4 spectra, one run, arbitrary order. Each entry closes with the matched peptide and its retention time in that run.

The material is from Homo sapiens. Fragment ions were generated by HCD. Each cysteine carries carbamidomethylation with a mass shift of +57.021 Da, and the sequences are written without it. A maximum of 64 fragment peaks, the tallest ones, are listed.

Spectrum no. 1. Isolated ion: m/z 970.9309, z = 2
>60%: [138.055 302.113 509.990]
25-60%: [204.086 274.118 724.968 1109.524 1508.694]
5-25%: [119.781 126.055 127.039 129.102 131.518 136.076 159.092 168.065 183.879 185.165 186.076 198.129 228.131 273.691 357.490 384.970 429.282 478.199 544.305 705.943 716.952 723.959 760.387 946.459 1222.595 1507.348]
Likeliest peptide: DWMGDNLYWTDDGPKK - almost certain
Ions assigned: y1-H2O = 129.102, Imm-Y = 136.076, Imm-W = 159.092, NL internal = 228.131, a2 = 274.118, b2 = 302.113, y4 = 429.282, y5 = 544.305, y7 = 760.387, y8 = 946.459, y9 = 1109.524, y10 = 1222.595, y13 = 1508.694
RT: 56.7 min

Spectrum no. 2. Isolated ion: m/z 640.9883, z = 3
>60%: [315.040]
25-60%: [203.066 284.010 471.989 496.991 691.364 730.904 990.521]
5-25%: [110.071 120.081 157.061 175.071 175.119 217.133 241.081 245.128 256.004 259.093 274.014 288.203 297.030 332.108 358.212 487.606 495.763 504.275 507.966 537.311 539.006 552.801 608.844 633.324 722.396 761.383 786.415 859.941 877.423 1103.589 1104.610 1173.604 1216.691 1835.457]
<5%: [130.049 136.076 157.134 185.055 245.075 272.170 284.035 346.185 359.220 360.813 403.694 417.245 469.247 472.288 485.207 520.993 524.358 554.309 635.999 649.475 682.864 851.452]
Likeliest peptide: SDEEPFLILADHHEIR - almost certain
Ions assigned: Imm-H = 110.071, Imm-F = 120.081, a2 = 175.071, y1 = 175.119, b2-H2O = 185.055, b2 = 203.066, PF-CO internal = 217.133, EE-H2O internal = 241.081, DE internal = 245.075, PF internal = 245.128, EE internal = 259.093, y2 = 288.203, b3 = 332.108, y5++ = 346.185, PFL internal = 358.212, y6++ = 403.694, y3 = 417.245, y8++ = 495.763, y4 = 554.309, y10++ = 608.844, y5 = 691.364, y12-NH3++ = 722.396, y12++ = 730.904, y13-H2O++ = 786.415, y14++ = 859.941, y7 = 877.423, y8 = 990.521, y9 = 1103.589, y10 = 1216.691
RT: 51.6 min

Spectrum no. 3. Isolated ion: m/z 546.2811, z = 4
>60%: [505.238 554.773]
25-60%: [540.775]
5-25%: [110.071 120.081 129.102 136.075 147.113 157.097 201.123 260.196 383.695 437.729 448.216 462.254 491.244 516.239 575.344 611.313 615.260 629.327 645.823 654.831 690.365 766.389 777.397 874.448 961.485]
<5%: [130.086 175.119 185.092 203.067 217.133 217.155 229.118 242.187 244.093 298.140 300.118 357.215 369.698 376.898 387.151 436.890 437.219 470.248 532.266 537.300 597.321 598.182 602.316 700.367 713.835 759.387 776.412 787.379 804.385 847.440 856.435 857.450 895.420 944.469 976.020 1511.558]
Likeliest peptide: RTEEIHENVISPSDLSDIK - almost certain
Ions assigned: Imm-H = 110.071, y1-H2O = 129.102, y1-NH3 = 130.086, y1 = 147.113, SP-CO internal = 157.097, SP internal = 185.092, IS internal = 201.123, SD internal = 203.067, DL internal = 229.118, y2-H2O = 242.187, EN internal = 244.093, y2 = 260.196, PSD internal = 300.118, y3-H2O = 357.215, b6++ = 383.695, SPSD internal = 387.151, b11+++ = 436.890, y8++ = 437.729, b7++ = 448.216, y4 = 462.254, b8++ = 505.238, b4 = 516.239, b9++ = 554.773, y5 = 575.344, b10++ = 611.313, PSDLSD internal = 615.260, b5 = 629.327, b11-H2O++ = 645.823, b11++ = 654.831, y6 = 690.365, y7-H2O = 759.387, b6 = 766.389, y7 = 777.397, b14++ = 804.385, y8-H2O = 856.435, y8 = 874.448, b7 = 895.420, y9 = 961.485
RT: 41.2 min

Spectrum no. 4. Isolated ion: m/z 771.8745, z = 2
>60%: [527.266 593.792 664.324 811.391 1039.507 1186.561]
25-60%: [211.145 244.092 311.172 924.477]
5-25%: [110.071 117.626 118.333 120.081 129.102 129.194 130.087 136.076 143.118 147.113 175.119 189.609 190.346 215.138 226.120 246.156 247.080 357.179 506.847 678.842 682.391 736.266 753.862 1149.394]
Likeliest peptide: ADGIFDLFHSGHAR - almost certain
Ions assigned: Imm-H = 110.071, Imm-F = 120.081, y1 = 175.119, b3 = 244.092, y2 = 246.156, b4 = 357.179, y5 = 527.266, y10++ = 593.792, y6 = 664.324, y12++ = 678.842, y7 = 811.391, y8 = 924.477, y9 = 1039.507, y10 = 1186.561
RT: 53.2 min